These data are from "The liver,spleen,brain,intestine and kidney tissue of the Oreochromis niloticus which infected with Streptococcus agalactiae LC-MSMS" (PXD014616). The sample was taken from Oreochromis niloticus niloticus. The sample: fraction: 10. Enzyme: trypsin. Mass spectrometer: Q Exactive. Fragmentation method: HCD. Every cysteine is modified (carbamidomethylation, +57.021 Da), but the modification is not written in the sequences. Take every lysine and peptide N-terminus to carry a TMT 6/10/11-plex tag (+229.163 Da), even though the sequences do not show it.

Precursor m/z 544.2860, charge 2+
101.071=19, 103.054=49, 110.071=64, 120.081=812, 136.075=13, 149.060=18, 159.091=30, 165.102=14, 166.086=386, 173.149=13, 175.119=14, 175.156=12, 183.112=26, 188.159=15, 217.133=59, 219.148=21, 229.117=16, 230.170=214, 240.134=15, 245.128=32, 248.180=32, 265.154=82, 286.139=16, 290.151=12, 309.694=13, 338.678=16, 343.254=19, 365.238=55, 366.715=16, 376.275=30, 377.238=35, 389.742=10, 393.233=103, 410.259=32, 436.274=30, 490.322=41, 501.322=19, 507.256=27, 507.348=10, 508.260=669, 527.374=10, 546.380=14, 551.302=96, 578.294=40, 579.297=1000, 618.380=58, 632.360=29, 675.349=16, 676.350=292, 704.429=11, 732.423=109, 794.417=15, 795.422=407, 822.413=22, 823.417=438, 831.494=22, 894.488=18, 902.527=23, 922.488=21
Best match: YDAPFVF, 98%
Theoretical neutral mass: 1086.5589 Da
Cleavages seen: 6 of 6
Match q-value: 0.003
Observed mass: 1086.557 Da
Cleavage: one end was not made by the enzyme
Residues whose order the peaks leave open: none
Ions assigned:
120.081 imm. F
136.075 imm. Y
166.086 y1
217.133 internal PF-28
230.170 cleaved tag
245.128 internal PF
265.154 y2
365.238 a1
393.233 b1
508.260 b2
551.302 a3
579.297 b3
676.350 b4
795.422 a5
823.417 b5
894.488 a6
922.488 b6